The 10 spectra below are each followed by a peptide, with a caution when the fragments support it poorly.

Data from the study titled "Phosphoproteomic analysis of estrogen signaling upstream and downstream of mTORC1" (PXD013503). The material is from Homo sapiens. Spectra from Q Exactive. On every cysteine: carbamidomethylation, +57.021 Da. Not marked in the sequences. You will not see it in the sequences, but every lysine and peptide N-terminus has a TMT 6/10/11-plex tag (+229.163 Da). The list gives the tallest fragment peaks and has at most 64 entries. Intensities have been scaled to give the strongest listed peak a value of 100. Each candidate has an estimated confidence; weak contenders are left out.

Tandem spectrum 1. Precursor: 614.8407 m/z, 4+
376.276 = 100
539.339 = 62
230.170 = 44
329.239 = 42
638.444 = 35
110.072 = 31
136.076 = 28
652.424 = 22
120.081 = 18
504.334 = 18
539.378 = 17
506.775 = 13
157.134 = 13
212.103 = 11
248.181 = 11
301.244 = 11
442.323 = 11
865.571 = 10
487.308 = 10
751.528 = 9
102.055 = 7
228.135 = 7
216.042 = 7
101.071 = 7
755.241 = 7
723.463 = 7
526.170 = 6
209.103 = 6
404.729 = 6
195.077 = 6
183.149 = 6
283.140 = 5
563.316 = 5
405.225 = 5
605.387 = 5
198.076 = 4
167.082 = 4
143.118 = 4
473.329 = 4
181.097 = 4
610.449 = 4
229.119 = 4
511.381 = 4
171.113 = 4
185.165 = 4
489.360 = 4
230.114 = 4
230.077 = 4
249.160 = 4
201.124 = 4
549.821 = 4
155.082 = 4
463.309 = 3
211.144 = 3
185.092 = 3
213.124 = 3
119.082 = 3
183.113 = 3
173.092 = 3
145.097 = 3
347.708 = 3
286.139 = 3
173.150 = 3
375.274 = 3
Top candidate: unidentified
Measured neutral mass: 2455.334 Da

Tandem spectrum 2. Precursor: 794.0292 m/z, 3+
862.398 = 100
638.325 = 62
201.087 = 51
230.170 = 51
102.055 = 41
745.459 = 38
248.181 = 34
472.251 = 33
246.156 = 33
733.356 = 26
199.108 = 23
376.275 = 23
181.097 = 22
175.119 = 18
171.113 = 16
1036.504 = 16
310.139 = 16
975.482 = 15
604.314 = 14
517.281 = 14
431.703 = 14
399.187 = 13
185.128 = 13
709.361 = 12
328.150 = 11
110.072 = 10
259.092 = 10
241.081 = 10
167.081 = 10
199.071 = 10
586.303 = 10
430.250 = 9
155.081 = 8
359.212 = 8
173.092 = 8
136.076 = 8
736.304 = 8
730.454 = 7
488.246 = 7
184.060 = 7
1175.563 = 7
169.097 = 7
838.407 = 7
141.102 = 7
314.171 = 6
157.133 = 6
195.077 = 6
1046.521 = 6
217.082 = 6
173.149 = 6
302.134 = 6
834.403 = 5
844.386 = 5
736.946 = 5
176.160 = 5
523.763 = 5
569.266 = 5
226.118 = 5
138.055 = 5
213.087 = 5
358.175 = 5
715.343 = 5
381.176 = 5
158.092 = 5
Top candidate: EASSEELAEAPTEAPS[Phospho]PEAR 99%
Monoisotopic mass: 2379.0682 Da | Measured neutral mass: 2379.066 Da
Annotated peaks: 862.398 b6 | 638.325 y6-98 | 201.087 AE internal | 230.170 intact tag | 102.055 imm E | 472.251 y4 | 246.156 y2 | 733.356 b5 | 199.108 PT internal | 181.097 PT-18 internal | 175.119 y1 | 171.113 PT-28 internal | 1036.504 y10-98 | 310.139 PTE-18 internal | 975.482 b7 | 604.314 b4 | 517.281 b3 | 399.187 EAPT internal | 185.128 LA internal | 709.361 y7-98 | 328.150 PTE internal | 259.092 EE internal | 241.081 EE-18 internal | 199.071 SE-18 internal | 586.303 b4-18 | 430.250 b2 | 359.212 b1 | 173.092 AE-28 internal | 736.304 y6 | 1175.563 b9 | 169.097 AP internal | 838.407 y8-98 | 141.102 AP-28 internal | 314.171 ELA internal | 157.133 LA-28 internal | 1046.521 b8 | 217.082 SE internal | 302.134 TEA internal | 834.403 a6 | 844.386 b6-18 | 358.175 y3-17 | 715.343 b5-18 | 158.092 y1-17

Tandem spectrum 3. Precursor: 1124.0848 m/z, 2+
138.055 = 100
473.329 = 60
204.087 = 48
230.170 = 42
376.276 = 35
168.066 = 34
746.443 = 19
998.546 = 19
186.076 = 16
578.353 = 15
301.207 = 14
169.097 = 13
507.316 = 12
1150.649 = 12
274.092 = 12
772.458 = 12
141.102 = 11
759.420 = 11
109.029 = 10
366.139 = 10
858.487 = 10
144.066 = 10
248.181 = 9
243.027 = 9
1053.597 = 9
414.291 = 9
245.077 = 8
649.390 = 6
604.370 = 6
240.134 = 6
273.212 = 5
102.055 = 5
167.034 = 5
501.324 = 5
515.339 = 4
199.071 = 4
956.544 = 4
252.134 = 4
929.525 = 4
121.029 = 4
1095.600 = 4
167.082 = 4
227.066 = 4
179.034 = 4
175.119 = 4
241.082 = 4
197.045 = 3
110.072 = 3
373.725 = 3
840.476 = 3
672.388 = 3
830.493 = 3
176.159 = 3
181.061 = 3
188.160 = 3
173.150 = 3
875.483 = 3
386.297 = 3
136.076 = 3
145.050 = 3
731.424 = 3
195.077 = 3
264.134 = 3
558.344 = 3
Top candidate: ALSGGGSVAS[Phospho]PPPSPAMPK selected as M+1 99%
Monoisotopic mass: 2245.1584 Da | Source protein: GRB10-interacting GYF protein 1 (GIGYF1, O75420) | Residues: 15-33 | Taxon: Homo sapiens | Measured neutral mass: 2246.155 Da (M+1 peak)
Annotated peaks: 473.329 y2 | 230.170 intact tag | 376.276 y1 | 998.546 b10-98 | 301.207 b1 | 1150.649 y9 | 772.458 y5 | 759.420 b7 | 858.487 b8 | 1053.597 y8 | 414.291 b2 | 604.370 y3 | 273.212 a1 | 501.324 b3 | 956.544 y7 | 929.525 b9 | 1095.600 b11-98 | 840.476 b8-18 | 672.388 b6 | 830.493 a8 | 386.297 a2 | 731.424 a7 | 558.344 b4

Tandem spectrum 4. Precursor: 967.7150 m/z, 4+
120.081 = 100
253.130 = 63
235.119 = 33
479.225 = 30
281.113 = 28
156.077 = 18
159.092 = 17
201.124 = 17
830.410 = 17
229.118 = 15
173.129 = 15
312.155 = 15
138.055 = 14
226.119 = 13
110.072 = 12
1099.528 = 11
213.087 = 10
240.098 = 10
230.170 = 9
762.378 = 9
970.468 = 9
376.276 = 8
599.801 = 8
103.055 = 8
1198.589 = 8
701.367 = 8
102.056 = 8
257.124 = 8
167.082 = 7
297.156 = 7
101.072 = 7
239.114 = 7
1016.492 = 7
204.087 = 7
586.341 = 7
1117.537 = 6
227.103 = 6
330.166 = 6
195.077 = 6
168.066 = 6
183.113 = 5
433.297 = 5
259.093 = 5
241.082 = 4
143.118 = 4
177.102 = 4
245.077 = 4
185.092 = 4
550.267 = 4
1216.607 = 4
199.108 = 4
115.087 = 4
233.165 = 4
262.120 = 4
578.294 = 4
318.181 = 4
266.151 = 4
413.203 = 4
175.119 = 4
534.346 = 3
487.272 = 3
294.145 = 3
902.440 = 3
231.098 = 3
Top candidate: no reliable match
Measured neutral mass: 3866.831 Da

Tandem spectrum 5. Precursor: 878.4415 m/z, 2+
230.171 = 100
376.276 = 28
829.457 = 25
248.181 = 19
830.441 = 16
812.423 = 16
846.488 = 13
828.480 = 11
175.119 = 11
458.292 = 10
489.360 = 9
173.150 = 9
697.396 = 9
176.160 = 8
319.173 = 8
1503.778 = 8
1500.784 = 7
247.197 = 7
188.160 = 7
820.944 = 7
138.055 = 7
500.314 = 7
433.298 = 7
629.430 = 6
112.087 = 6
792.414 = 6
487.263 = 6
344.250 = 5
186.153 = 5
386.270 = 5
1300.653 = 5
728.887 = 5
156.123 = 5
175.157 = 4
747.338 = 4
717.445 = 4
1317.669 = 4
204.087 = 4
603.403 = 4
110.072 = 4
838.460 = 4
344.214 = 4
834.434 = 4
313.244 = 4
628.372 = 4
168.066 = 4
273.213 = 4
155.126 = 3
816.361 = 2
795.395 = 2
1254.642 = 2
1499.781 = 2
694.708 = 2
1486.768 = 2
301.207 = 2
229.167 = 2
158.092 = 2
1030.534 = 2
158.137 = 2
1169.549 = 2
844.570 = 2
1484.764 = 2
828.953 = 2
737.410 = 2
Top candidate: NRQS[Phospho]DENNLK 99%
Monoisotopic mass: 1754.8718 Da | Source protein: Protein ILRUN (ILRUN, Q9H6K1) | Residues: 219-228 | Taxon: Homo sapiens | Measured neutral mass: 1754.868 Da
Annotated peaks: 230.171 intact tag | 376.276 y1 | 829.457 precursor-98^2 | 812.423 b5-98 | 846.488 y5 | 828.480 y5-18 | 489.360 y2 | 697.396 b4-98 | 500.314 b2 | 112.087 imm R-17 | 717.445 y4 | 603.403 y3 | 344.214 b1 | 628.372 b3 | 1030.534 y7-98 | 1169.549 b8-98

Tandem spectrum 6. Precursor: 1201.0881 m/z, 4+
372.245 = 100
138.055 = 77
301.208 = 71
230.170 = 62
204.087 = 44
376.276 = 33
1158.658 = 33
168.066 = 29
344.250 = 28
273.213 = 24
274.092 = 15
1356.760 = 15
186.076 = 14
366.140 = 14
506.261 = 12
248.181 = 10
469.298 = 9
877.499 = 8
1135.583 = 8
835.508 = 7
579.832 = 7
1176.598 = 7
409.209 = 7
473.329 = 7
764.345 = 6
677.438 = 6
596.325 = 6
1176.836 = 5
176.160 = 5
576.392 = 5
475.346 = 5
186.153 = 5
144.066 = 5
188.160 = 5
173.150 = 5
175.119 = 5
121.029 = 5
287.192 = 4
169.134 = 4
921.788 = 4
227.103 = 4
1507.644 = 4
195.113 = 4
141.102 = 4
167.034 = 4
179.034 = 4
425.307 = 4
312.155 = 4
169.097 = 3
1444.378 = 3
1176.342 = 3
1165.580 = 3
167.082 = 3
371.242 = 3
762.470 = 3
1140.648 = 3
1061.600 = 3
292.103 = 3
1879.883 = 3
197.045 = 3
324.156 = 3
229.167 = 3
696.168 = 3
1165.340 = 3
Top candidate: no reliable match
Measured neutral mass: 4800.323 Da

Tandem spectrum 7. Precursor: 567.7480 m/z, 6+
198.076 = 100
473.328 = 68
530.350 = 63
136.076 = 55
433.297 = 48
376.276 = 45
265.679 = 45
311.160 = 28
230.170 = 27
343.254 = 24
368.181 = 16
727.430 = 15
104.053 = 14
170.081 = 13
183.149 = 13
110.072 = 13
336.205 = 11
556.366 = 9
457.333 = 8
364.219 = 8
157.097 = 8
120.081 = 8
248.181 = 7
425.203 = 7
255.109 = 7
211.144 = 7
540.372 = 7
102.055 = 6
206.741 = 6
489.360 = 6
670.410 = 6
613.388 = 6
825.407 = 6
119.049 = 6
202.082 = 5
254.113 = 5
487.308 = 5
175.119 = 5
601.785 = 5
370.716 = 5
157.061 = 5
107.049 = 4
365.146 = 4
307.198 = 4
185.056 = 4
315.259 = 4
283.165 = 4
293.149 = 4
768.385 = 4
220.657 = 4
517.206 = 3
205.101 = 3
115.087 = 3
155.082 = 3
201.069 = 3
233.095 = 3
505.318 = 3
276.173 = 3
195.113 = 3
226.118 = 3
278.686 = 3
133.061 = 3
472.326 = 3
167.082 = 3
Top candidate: no peptide assigned
Measured neutral mass: 3400.444 Da

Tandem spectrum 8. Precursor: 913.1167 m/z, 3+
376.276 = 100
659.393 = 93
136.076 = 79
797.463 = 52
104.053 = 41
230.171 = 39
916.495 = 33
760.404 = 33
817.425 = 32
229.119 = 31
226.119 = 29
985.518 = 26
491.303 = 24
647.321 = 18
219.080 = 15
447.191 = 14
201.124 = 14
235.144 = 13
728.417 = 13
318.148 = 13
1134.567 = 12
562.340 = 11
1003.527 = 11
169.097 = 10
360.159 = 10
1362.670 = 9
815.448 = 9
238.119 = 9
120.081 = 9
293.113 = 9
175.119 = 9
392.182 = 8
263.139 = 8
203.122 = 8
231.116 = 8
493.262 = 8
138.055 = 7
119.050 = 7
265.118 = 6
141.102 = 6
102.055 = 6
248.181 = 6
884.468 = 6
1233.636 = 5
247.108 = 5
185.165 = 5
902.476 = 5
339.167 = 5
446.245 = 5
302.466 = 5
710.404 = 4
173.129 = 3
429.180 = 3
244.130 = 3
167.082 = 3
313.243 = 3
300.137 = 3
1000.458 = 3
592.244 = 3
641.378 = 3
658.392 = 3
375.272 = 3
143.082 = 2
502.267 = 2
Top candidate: SESGGLGVSMVEYVLSSS[Phospho]PADK 95%
Monoisotopic mass: 2736.3335 Da | Source protein: Pumilio homolog 2 (PUM2, Q8TB72) | Residues: 85-106 | Taxon: Homo sapiens | Measured neutral mass: 2736.328 Da
Annotated peaks: 376.276 y1 | 659.393 y4 | 136.076 imm Y | 104.053 imm M | 230.171 intact tag | 916.495 b8 | 760.404 b6 | 817.425 b7 | 229.119 VE internal | 226.119 GVS-18 internal | 985.518 b9-18 | 491.303 y2 | 647.321 b5 | 219.080 SM internal | 447.191 SMVE internal | 201.124 LS internal | 235.144 YV-28 internal | 728.417 y5-98 | 318.148 VSM internal | 1134.567 b10 | 562.340 y3 | 1003.527 b9 | 169.097 PA internal | 360.159 MVE internal | 1362.670 b12 | 815.448 y6-98 | 293.113 EY internal | 392.182 VEY internal | 263.139 YV internal | 203.122 MV-28 internal | 231.116 MV internal | 265.118 EY-28 internal | 141.102 PA-28 internal | 102.055 imm E | 1233.636 b11 | 902.476 y7-98 | 446.245 b2 | 173.129 LS-28 internal | 244.130 GVS internal | 300.137 VSM-18 internal | 1000.458 y7 | 641.378 y4-18

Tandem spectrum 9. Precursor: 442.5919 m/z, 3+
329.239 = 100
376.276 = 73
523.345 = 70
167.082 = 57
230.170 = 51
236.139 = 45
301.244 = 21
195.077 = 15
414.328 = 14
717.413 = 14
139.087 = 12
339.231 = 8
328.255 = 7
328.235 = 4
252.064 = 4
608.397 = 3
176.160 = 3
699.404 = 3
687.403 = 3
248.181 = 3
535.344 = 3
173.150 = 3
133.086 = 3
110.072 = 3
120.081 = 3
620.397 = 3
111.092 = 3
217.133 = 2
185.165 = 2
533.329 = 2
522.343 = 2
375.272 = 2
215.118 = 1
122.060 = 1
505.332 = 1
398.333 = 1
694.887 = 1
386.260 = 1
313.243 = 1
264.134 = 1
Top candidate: VIPS[Phospho]PFK 99%
Monoisotopic mass: 1324.7562 Da | Source protein: Serine hydroxymethyltransferase, mitochondrial (SHMT2, P34897) | Residues: 263-269 | Taxon: Homo sapiens | Measured neutral mass: 1324.754 Da
Annotated peaks: 329.239 b1 | 376.276 y1 | 523.345 y2 | 230.170 intact tag | 301.244 a1 | 414.328 a2 | 608.397 b4-98 | 120.081 imm F | 620.397 y3 | 505.332 y2-18

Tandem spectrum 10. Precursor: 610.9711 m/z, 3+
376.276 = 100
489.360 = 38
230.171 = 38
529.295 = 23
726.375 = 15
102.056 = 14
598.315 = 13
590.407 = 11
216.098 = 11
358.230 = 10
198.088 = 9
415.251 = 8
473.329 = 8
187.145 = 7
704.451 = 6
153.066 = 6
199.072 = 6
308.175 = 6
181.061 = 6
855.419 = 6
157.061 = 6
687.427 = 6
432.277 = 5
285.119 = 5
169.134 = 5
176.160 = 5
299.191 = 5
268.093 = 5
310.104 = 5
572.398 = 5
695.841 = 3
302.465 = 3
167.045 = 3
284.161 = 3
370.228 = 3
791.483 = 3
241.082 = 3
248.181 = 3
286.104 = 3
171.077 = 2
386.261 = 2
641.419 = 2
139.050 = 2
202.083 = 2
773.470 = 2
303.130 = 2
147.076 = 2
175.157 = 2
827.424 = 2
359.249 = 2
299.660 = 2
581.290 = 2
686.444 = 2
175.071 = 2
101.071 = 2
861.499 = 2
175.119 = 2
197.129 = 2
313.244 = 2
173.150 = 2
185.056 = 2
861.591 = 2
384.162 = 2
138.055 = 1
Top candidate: QGNS[Phospho]QESSNTIK 98%
Monoisotopic mass: 1829.8926 Da | Source protein: Fanconi anemia group J protein (BRIP1, Q9BX63) | Residues: 223-234 | Taxon: Homo sapiens | Measured neutral mass: 1829.891 Da
Annotated peaks: 376.276 y1 | 489.360 y2 | 230.171 intact tag | 529.295 b3 | 726.375 b5-98 | 102.056 imm E | 598.315 b4-98 | 590.407 y3 | 216.098 NT internal | 358.230 b1 | 198.088 NT-18 internal | 415.251 b2 | 704.451 y4 | 855.419 b6-98 | 157.061 SS-18 internal | 687.427 y4-17 | 285.119 SNT-18 internal | 572.398 y3-18 | 791.483 y5 | 202.083 SN internal | 773.470 y5-18 | 303.130 SNT internal | 147.076 SS-28 internal | 359.249 y1-17 | 686.444 y4-18 | 175.071 SS internal | 101.071 imm Q